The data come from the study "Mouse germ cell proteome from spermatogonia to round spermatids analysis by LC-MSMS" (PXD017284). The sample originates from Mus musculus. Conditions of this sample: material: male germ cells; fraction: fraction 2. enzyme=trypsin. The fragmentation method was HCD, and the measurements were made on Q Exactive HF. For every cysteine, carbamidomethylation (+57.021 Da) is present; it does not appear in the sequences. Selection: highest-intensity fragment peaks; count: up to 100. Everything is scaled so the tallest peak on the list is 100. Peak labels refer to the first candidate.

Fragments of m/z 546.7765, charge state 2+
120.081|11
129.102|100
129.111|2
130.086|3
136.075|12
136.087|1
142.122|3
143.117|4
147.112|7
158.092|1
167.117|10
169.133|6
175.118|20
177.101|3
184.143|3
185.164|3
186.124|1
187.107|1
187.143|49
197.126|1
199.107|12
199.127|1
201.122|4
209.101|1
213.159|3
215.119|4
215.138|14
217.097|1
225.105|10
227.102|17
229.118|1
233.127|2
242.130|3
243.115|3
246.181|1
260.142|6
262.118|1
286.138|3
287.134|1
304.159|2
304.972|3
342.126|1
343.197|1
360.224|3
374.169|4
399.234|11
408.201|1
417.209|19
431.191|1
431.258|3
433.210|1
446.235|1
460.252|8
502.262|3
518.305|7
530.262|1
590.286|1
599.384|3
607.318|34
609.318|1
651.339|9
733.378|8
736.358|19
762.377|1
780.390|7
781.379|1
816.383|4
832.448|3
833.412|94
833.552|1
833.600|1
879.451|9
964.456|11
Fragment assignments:
immonium F	120.081
immonium R	129.111
y1-NH3	158.092
y1	175.118
b2-H2O	242.130
b2-NH3	243.115
b2	260.142
int. GVE	286.138
y2-NH3	287.134
y2	304.159
int. PEF	374.169
y7-H2O++	408.201
y7++	417.209
int. PEFG	431.191
y4	460.252
int. PEFGV	530.262
y5-NH3	590.286
y5	607.318
y6	736.358
y7-NH3	816.383
y7	833.412
y8	964.456
Putative peptide: KMPEFGVER
Chance of being right: 99%
Also possible: none
Molecular formula: C48H77N13O14S | Precursor error: -4.5 ppm | Bond coverage: 7 of 8 | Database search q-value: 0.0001 | Organism: Mus musculus | Residues the ladder does not order: G6-V7